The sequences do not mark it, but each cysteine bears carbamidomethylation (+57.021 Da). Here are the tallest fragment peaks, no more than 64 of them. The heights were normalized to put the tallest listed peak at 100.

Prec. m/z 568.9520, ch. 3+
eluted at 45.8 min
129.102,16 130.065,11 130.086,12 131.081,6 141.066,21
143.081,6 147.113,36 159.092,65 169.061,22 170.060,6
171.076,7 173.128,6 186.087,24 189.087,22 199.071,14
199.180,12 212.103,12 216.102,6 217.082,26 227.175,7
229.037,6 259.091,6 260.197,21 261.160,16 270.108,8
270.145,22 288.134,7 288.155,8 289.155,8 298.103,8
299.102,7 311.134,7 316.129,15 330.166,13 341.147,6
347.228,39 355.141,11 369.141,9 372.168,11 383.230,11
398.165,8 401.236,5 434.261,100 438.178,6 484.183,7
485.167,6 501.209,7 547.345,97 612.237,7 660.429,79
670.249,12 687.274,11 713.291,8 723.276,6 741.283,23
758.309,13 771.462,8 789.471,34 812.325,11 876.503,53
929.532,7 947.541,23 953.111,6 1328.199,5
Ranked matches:
- ANWEEGAASELLSSLK - 99%
Modified residues: none | Elemental formula: C74H117N19O27 | Monoisotopic mass: 1703.8366 Da | Precursor error: -1.4 ppm | Share of listed intensity explained: 82% | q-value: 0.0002 | Stretches of unproven order: A1-N2, E5-G6
Ion assignments: [(147.113, "y1"), (260.197, "y2"), (347.228, "y3"), (434.261, "y4"), (547.345, "y5"), (660.429, "y6"), (789.471, "y7"), (876.503, "y8"), (947.541, "y9"), (186.087, "b2"), (372.168, "b3"), (501.209, "b4"), (687.274, "b6"), (758.309, "b7"), (129.102, "y1-18"), (130.086, "y1-17"), (771.462, "y7-18"), (929.532, "y9-18"), (169.061, "b2-17"), (355.141, "b3-17"), (484.183, "b4-17"), (612.237, "b5-18"), (670.249, "b6-17"), (741.283, "b7-17"), (812.325, "b8-17"), (143.081, "int(AA)"), (189.087, "int(SE-28)"), (199.071, "int(SE-18)"), (199.180, "int(LL-28)"), (217.082, "int(SE)"), (227.175, "int(LL)"), (259.091, "int(EE)"), (270.145, "int(LSS-18)"), (288.134, "int(WE-28)"), (288.155, "int(LSS)"), (316.129, "int(WE)"), (330.166, "int(SEL)"), (401.236, "int(LLSS)"), (159.092, "imm(W)")]

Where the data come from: Digestion was done with trypsin. What were the spectra measured on? Q Exactive.